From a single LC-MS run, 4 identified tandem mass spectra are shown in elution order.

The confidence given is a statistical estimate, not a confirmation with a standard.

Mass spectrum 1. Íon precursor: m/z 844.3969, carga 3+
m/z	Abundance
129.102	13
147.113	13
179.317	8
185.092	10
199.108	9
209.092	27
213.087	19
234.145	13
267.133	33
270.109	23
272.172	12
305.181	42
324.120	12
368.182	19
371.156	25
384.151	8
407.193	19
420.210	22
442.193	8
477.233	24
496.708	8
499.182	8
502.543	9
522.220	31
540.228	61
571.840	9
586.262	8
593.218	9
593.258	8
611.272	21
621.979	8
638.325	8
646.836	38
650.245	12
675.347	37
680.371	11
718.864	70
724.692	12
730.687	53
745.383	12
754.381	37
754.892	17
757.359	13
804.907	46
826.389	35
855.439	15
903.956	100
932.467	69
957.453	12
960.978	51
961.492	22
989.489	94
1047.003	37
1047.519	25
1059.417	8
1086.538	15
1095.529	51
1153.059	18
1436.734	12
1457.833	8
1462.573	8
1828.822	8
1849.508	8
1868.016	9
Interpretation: EPDPN[Deamidated]GGGPTTASGPPAAAEEAQRPR (99%)
Error: +0.2 ppm | Residues whose order the peaks leave open: E1-D3, P15-R24, P25-R26
Peak identities:
m/z 903.96: y18^2
m/z 989.49: y21^2
m/z 718.86: y14^2
m/z 932.47: y19^2
m/z 730.69: y23^3
m/z 960.98: y20^2
m/z 1095.53: y23^2
m/z 804.91: y16^2
m/z 646.84: y12^2
m/z 675.35: y13^2
m/z 1047.00: y22^2
m/z 754.38: y15^2
m/z 209.09: b2-18
m/z 270.11: int(PN[Deamidated]G)
m/z 213.09: int(PD)
m/z 855.44: y17^2
m/z 324.12: b3-18
m/z 272.17: y2
m/z 745.38: y15-18^2
m/z 650.25: b7-18
m/z 1436.73: y14
m/z 185.09: int(PD-28)
m/z 593.22: b6-18
m/z 199.11: a2
m/z 638.33: y12-17^2
m/z 384.15: int(PN[Deamidated]GGG)

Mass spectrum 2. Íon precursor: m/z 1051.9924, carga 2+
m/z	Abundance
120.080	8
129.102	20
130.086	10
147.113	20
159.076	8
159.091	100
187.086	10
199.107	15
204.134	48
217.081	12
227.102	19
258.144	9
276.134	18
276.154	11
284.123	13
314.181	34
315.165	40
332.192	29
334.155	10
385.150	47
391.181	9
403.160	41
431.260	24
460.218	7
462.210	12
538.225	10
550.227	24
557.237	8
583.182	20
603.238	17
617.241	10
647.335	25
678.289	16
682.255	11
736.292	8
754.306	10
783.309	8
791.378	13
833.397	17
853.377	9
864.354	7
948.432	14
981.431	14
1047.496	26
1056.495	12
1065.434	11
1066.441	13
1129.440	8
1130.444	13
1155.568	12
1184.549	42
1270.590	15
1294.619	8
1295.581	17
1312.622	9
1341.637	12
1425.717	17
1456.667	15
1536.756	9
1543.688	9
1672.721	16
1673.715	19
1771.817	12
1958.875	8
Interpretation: DTWFQLQHVDADSEVQGK (99%)
Error: -0.1 ppm | Residues whose order the peaks leave open: D1-T2
Peak identities:
m/z 159.09: imm(W)
m/z 204.13: y2
m/z 385.15: b3-18
m/z 1184.55: y11
m/z 403.16: b3
m/z 315.17: y3-17
m/z 314.18: y3-18
m/z 332.19: y3
m/z 1047.50: y10
m/z 647.34: y6
m/z 431.26: y4
m/z 550.23: b4
m/z 147.11: y1
m/z 129.10: y1-18
m/z 1673.72: b14 isotope
m/z 276.13: int(FQ)
m/z 1295.58: y12-17
m/z 1425.72: y13
m/z 833.40: y8
m/z 1672.72: b14
m/z 678.29: b5
m/z 1456.67: b12
m/z 1270.59: b10
m/z 948.43: y9
m/z 791.38: b6
m/z 1155.57: b9
m/z 217.08: b2
m/z 1056.50: b8
m/z 1341.64: b11
m/z 462.21: int(WFQ)
m/z 1771.82: b15
m/z 334.16: int(WF)
m/z 130.09: y1-17
m/z 1536.76: y14-17
m/z 1312.62: y12
m/z 1543.69: b13
m/z 120.08: imm(F)
m/z 1294.62: y12-18

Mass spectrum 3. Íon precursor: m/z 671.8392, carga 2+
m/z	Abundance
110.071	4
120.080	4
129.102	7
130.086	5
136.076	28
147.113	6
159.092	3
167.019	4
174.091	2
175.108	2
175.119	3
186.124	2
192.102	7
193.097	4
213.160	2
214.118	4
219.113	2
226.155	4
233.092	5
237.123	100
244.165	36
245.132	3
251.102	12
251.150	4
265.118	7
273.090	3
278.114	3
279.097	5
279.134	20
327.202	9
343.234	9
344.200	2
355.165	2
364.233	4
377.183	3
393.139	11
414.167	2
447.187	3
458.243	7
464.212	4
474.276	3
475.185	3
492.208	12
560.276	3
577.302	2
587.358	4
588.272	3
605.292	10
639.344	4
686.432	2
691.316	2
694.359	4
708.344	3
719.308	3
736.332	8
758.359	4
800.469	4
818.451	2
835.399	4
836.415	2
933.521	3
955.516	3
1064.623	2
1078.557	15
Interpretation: TYN[Deamidated]YNVLMVPK (98%)
Error: -0.0 ppm | Residues whose order the peaks leave open: T1-Y2, N3-Y4
Peak identities:
m/z 237.12: a2
m/z 244.17: y2
m/z 136.08: imm(Y)
m/z 1078.56: y9
m/z 251.10: int(YN[Deamidated]-28)
m/z 492.21: int(N[Deamidated]YNV)
m/z 393.14: int(N[Deamidated]YN)
m/z 327.20: int(NVL)
m/z 343.23: y3
m/z 129.10: y1-18
m/z 458.24: int(NVLM)
m/z 265.12: b2
m/z 147.11: y1
m/z 130.09: y1-17
m/z 279.10: int(YN[Deamidated])
m/z 226.16: y2-18
m/z 587.36: y5
m/z 214.12: int(NV)
m/z 800.47: y7
m/z 245.13: int(LM)
m/z 474.28: y4
m/z 278.11: int(YN)
m/z 377.18: int(YNV)
m/z 344.20: int(VLM)
m/z 186.12: int(NV-28)
m/z 686.43: y6
m/z 213.16: int(VL)

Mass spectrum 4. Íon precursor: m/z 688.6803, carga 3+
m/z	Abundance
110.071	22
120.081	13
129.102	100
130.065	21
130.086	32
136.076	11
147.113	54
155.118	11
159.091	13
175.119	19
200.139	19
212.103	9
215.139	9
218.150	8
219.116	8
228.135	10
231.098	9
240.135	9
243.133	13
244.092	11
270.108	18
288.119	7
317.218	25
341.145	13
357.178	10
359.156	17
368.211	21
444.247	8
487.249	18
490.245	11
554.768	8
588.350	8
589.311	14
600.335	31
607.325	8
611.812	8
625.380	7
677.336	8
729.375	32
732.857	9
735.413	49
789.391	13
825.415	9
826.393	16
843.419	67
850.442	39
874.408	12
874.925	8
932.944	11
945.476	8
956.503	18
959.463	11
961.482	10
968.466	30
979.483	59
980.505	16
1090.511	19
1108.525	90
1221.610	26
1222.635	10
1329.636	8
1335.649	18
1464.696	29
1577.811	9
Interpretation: KAGTQ[Deamidated]IENIEEDFRDGLK (99%)
Error: +0.9 ppm | Residues whose order the peaks leave open: G3-Q5, R14-D15, G16-L17
Peak identities:
m/z 129.10: y1-18
m/z 1108.53: y9
m/z 843.42: b8
m/z 979.48: y8
m/z 147.11: y1
m/z 735.41: y6
m/z 850.44: y7
m/z 130.09: y1-17
m/z 729.38: b7
m/z 600.34: b6
m/z 968.47: y17^2
m/z 1464.70: y12
m/z 1221.61: y10
m/z 317.22: y3
m/z 368.21: y6^2
m/z 200.14: b2
m/z 1090.51: y9-18
m/z 487.25: b5
m/z 1335.65: y11
m/z 956.50: b9
m/z 270.11: int(GTQ[Deamidated]-18)
m/z 359.16: int(AGTQ[Deamidated])
m/z 826.39: b8-17
m/z 243.13: int(Q[Deamidated]I)
m/z 120.08: b3-18^2
m/z 789.39: y13^2
m/z 874.41: b15^2
m/z 932.94: y16^2
m/z 244.09: int(EN)
m/z 490.25: y8^2
m/z 959.46: b17^2
m/z 357.18: int(IEN)
m/z 228.14: int(NI)
m/z 732.86: y12^2
m/z 240.14: b3-17
m/z 215.14: int(Q[Deamidated]I-28)
m/z 231.10: int(TQ[Deamidated])
m/z 825.42: b8-18
m/z 554.77: y9^2
m/z 588.35: y5
m/z 288.12: int(GTQ[Deamidated])

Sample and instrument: The sample was prepared from Homo sapiens. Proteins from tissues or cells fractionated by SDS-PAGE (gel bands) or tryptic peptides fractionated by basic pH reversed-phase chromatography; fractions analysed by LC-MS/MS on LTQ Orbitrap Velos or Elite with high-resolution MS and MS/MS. The sample: clinical group: histologically normal; time: adult; material: platelets; extract: SDS-PAGE gel protein fractionation; method: gel fractionation, LTQ Orbitrap Elite; fraction: 06. The enzyme used for digestion was trypsin. Frag. method: HCD.